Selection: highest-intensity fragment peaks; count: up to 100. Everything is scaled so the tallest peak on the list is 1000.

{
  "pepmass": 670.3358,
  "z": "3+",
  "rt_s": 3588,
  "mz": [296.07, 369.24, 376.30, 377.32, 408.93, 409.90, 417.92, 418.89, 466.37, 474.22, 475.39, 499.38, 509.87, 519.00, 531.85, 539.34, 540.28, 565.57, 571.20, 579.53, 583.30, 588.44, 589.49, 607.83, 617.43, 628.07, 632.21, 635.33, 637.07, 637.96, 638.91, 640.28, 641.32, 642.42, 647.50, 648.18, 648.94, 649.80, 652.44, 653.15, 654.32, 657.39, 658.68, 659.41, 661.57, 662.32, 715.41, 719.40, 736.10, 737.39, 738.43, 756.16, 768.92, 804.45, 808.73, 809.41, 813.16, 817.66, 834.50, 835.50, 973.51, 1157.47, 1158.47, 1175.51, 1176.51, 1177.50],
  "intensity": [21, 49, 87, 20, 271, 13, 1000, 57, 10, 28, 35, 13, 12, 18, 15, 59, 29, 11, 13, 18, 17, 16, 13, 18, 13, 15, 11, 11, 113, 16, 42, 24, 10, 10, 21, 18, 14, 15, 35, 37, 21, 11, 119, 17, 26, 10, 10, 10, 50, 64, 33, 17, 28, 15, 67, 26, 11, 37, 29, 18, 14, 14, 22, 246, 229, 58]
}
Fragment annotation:
y1	376.30
y2	539.34
y3	640.28
y4	737.39
y4²⁺	369.24
y5	834.50
y5²⁺	417.92
y6²⁺	475.39
b11	1175.51
b12²⁺	637.07
y5-H2O²⁺	408.93
y9-H2O²⁺	638.91
b11-NH3	1158.47
y1 M+1	377.32
y2 M+1	540.28
y3 M+1	641.32
y4 M+1	738.43
y5 M+1	835.50
b11 M+1	1176.51
Putative peptide: VATLNSEEESDPPTYK[+229.1629]
Probability: 99%
Theoretical neutral mass: 2007.9840 Da
Precursor error: +0.8 ppm
From protein: Vigilin (HDLBP, Q00341)

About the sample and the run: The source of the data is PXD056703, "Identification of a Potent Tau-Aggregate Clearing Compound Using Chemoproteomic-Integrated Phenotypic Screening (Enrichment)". Species sampled: Homo sapiens. The sample: strain: SH-SY5Y; material: cell lysate; extract: streptavidin enrichment of probe-labelled proteins. The proteins were cleaved with trypsin. Data were collected with CID fragmentation on Orbitrap Fusion Lumos. MS2 resolution: low (0.5 m/z tolerance).